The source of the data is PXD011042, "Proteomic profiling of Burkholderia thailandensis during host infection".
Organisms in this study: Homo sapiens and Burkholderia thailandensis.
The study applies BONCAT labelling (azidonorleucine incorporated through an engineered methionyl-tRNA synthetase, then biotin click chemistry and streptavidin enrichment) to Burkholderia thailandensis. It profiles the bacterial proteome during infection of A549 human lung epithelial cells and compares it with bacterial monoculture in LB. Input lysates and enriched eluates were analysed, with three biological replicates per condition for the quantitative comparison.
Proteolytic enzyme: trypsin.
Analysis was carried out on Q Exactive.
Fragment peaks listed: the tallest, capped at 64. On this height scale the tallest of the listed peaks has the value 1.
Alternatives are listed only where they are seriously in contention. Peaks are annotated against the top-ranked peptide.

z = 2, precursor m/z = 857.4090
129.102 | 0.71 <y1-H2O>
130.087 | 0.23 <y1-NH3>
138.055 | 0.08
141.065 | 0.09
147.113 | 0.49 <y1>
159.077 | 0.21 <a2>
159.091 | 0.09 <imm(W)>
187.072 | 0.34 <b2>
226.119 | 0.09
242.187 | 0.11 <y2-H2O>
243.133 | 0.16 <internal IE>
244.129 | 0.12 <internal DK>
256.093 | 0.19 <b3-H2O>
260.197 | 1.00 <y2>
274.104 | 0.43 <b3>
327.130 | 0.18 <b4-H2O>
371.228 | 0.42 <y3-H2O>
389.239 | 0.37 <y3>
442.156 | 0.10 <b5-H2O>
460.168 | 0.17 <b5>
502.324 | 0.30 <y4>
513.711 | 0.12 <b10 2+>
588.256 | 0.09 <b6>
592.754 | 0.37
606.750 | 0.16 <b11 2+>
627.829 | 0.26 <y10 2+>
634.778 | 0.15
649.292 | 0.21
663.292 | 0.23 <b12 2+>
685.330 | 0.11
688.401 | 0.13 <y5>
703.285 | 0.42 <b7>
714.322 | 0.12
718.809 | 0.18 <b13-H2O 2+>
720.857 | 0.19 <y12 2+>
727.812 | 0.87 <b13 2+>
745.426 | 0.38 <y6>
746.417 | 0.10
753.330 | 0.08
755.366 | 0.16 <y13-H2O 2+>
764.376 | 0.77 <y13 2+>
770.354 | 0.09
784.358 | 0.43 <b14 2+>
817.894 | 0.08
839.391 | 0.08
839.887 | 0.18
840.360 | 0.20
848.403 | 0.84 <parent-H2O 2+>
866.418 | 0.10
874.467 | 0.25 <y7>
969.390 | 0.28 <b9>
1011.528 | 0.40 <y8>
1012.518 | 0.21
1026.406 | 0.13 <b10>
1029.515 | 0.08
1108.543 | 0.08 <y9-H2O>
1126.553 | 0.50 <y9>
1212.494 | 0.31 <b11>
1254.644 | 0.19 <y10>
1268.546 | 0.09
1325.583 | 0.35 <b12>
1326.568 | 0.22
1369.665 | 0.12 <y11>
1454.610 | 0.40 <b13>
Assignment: GESADKDHEGWIELK - 99%
Molecular formula: C74H112N20O27
Error: +1.7 ppm
Cleavages seen: 13 of 14
Residues whose order the peaks leave open: G1-E2